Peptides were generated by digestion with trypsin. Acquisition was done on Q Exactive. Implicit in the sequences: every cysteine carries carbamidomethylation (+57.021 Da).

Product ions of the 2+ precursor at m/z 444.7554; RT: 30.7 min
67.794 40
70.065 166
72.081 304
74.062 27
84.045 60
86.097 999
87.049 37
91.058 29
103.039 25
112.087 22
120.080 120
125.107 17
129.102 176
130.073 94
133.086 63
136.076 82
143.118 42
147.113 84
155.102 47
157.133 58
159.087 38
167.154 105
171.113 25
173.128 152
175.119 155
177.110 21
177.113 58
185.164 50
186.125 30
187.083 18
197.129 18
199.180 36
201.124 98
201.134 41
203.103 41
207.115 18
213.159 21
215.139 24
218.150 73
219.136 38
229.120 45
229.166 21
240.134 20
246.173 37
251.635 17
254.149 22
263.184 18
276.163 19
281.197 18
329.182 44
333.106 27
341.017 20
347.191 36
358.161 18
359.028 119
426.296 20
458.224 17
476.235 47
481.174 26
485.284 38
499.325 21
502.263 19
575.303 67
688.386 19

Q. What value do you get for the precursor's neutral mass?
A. Using (m/z − 1.00728) × 2, the mass is 887.496 Da.

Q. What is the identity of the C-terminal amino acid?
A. It is lysine (K).

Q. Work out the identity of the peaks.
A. 147.113 is y1, 218.150 is y2, 347.191 is y3, 476.235 is y4, 575.303 is y5, 688.386 is y6, 201.124 is b2, 129.102 is y1-H2O, 329.182 is y3-H2O, 458.224 is y4-H2O, 173.128 is a2, 185.164 is IV-CO internal, 213.159 is IV internal, 229.120 is VE internal, 358.161 is VEE internal, 72.081 is imm. V, 84.045 is imm. E-H2O, 86.097 is imm. L/I

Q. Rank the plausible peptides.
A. LSIVEEAK
ID confidence: 99%
Lower-ranked matches: none

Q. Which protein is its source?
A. Uncharacterized protein (LOC112293400, A0A2K1J982, Physcomitrium patens), residues 246 to 253; it is shared, with other genes numbering 6.

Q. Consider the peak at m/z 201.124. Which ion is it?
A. Ion b2 is the peak at m/z 201.124: the first 2 residues (LS), charge 1+.

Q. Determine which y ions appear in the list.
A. y1, y2, y3, y4, y5 and y6.